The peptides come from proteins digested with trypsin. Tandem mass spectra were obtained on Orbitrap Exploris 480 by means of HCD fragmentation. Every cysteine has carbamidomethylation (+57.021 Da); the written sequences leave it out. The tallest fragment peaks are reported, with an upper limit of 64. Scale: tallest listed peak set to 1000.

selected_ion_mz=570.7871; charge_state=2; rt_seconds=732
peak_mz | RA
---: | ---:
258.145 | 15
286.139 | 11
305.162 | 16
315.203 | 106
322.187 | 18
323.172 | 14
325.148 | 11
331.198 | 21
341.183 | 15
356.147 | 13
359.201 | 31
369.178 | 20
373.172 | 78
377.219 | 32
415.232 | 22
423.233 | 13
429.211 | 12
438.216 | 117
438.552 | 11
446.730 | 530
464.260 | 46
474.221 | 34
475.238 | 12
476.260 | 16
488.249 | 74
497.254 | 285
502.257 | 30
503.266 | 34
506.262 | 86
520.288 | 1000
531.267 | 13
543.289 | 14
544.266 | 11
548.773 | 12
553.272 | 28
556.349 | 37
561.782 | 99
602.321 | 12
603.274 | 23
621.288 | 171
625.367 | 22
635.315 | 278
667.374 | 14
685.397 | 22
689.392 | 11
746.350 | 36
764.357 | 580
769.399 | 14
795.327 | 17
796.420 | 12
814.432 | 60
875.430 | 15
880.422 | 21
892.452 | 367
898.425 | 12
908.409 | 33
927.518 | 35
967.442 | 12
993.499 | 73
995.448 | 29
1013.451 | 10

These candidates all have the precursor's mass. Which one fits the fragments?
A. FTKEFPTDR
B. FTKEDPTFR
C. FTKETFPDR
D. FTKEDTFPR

B: FTKEDPTFR.

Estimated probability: 0.99
Fragment ions:
* 520.288 = y4
* 764.357 = y6
* 446.730 = y7^2
* 892.452 = y7
* 497.254 = y8^2
* 635.315 = y5
* 621.288 = b5
* 438.216 = y7-17^2
* 561.782 = precursor-18^2
* 506.262 = b4
* 373.172 = int(KED)
* 488.249 = b4-18
* 993.499 = y8
* 746.350 = y6-18
* 474.221 = int(TKED)
* 503.266 = y4-17
* 377.219 = b3
* 603.274 = b5-18
* 322.187 = y2
* 305.162 = y2-17
* 875.430 = y7-17
* 258.145 = int(KE)
* 423.233 = y3